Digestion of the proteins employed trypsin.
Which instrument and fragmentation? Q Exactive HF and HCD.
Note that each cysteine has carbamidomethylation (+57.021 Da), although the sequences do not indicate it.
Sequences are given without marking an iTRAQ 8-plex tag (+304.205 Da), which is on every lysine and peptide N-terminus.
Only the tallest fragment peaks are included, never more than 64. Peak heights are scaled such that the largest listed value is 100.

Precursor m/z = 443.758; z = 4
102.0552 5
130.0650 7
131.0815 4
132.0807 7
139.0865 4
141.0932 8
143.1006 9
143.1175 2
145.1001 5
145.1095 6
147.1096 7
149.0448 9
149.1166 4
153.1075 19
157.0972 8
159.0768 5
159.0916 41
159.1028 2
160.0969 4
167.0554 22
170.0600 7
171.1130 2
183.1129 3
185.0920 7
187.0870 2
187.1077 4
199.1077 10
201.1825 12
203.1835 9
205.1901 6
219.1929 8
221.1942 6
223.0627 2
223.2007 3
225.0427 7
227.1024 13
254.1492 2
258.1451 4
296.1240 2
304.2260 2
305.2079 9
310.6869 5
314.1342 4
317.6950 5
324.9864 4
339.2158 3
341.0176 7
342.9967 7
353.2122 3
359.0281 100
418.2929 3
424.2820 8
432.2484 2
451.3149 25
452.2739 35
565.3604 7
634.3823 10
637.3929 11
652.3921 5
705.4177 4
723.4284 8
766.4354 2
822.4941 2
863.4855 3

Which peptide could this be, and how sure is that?
FLSAVSPEWK
Conf.: 99%

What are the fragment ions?
imm E 102.0552, imm W 159.0916, imm W isotope 160.0969, int(SAV) 258.1451, int(SPE-H2O) 296.1240, whole tag 305.2079, y2-NH3++ 310.6869, int(SPE) 314.1342, a1+ 424.2820, y4++ 432.2484, y1+ 451.3149, b1+ 452.2739, b2+ 565.3604, b3-H2O+ 634.3823, y2+ 637.3929, b3+ 652.3921, b4-H2O+ 705.4177, b4+ 723.4284, y3+ 766.4354, b5+ 822.4941, y4+ 863.4855

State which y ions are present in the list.
y1, y2, y3 and y4.

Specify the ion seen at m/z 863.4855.
m/z 863.4855 is assigned as y4+, that is, the last 4 residues (PEWK), charge 1+.

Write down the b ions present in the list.
b1, b2, b3, b4 and b5.